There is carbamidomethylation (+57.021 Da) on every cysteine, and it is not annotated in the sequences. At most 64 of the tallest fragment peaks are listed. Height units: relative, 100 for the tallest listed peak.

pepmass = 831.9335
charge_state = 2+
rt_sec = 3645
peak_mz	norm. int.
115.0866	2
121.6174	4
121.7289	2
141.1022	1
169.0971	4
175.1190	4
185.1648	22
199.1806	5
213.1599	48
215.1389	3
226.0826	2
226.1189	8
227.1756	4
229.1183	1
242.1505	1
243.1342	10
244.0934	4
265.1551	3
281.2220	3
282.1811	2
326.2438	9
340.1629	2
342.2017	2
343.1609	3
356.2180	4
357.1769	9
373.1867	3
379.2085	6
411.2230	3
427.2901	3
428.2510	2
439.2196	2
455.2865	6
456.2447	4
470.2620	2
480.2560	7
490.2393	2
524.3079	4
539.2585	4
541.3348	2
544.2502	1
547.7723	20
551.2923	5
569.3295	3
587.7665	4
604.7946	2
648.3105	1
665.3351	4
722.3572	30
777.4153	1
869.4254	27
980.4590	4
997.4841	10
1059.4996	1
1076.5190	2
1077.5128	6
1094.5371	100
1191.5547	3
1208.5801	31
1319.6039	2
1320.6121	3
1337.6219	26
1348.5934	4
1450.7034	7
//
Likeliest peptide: VLIENPQFGNATGFR
Confidence: 99%
Monoisotopic mass: 1661.8526 Da | Share of listed intensity explained: 90% | Cleavages seen: 12 of 14 | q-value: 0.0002 | Precursor neutral mass: 1661.852 Da | Order not shown by the fragments: V1-L2, G13-F14
Assignments: 1094.5371: y(10), 213.1599: b(2), 1208.5801: y(11), 722.3572: y(7), 869.4254: y(8), 1337.6219: y(12), 185.1648: a(2), 547.7723: y(10)^2+, 997.4841: y(9), 243.1342: IE internal, 326.2438: b(3), 357.1769: IEN internal, 226.1189: PQ internal, 480.2560: y(4), 1450.7034: y(13), 379.2085: y(3), 455.2865: b(4), 1077.5128: y(10)-NH3, 551.2923: y(5), 199.1806: LI-CO internal, 227.1756: LI internal, 356.2180: LIE internal, 244.0934: EN internal, 539.2585: y(10)-NH3^2+, 175.1190: y(1), 665.3351: y(6), 980.4590: y(9)-NH3, 1320.6121: y(12)-H2O 13C, 569.3295: b(5), 1191.5547: y(11)-NH3, 215.1389: IE-CO internal, 373.1867: PQF internal, 427.2901: a(4), 1319.6039: y(12)-H2O, 470.2620: LIEN internal, 226.0826: EN-H2O internal, 1076.5190: y(10)-H2O, 340.1629: NPQ internal, 604.7946: y(11)^2+, 490.2393: y(9)-H2O^2+, 541.3348: a(5), 777.4153: b(7)-NH3, 648.3105: y(6)-NH3, 544.2502: PQFGN internal

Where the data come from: Protease: trypsin. The mass spectrometer used was Orbitrap Exploris 480, with HCD as the fragmentation method.